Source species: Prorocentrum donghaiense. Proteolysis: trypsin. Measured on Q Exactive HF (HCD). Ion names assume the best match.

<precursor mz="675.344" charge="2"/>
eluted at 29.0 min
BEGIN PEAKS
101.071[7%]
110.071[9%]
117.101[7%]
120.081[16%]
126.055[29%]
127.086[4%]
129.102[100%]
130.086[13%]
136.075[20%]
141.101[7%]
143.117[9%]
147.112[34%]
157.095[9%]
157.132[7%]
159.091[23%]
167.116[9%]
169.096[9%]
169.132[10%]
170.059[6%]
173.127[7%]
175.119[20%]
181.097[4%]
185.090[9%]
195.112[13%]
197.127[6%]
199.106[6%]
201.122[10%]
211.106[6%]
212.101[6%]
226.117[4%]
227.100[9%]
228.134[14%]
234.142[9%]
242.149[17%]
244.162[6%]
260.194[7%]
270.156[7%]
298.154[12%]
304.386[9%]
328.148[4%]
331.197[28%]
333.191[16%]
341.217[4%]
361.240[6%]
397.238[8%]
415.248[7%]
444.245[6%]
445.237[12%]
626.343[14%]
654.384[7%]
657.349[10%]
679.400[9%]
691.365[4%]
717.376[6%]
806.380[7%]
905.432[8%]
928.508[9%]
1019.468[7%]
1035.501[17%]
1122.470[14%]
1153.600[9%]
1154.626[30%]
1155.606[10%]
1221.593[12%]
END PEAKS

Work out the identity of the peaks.
147.112 y1 | 234.142 y2 | 331.197 y3 | 445.237 y4 | 691.365 y6 | 1035.501 y10 | 1221.593 y11 | 806.380 b7 | 905.432 b8 | 1019.468 b9 | 129.102 y1-18 | 130.086 y1-17 | 298.154 b2-17 | 120.081 imm(F) | 159.091 imm(W)

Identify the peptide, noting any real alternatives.
KWGATDFVNPSK [99%]

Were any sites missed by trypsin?
1 missed: after K1.